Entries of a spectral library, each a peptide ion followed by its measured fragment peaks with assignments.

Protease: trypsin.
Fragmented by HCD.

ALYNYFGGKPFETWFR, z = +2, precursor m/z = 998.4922
120.081 9 imm F
121.385 5
129.102 5
136.075 25 imm Y
138.575 5
157.132 13 a2
173.126 8
175.119 9 y1
178.232 11
178.269 19
185.128 14 b2
201.123 7
217.133 12 internal PF-CO
245.127 24 internal PF
250.116 13 internal YN-CO
278.113 25 internal YN
348.188 9 b3
432.738 8
462.233 14 b4
580.277 9
593.297 11
597.312 11
609.310 14 y4
625.290 14 b5
664.331 8
686.352 10 y11++
767.862 11
825.410 11
907.445 11
944.464 8
982.481 100 y7
990.005 15
1111.567 12 b10
1167.576 14 y9
1224.613 64 y10
1371.674 59 y11
1534.750 17 y12
1535.718 9
1648.815 8 y13
1649.788 11
Confidence: very strong

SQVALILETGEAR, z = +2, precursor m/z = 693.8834
111.956 12
120.080 16
129.101 22
129.935 10
136.074 23
178.241 31
188.892 18
199.182 21
207.113 16
216.097 97 b2
229.119 17
266.113 28
315.164 35 b3
386.204 33 b4
437.268 23
499.295 21 b5
508.309 28
533.258 21 y5
539.328 20
622.295 18
662.330 30
775.389 100 y7
888.478 89 y8
1001.533 37
1072.604 85 y10
1171.677 31 y11
Confidence: very strong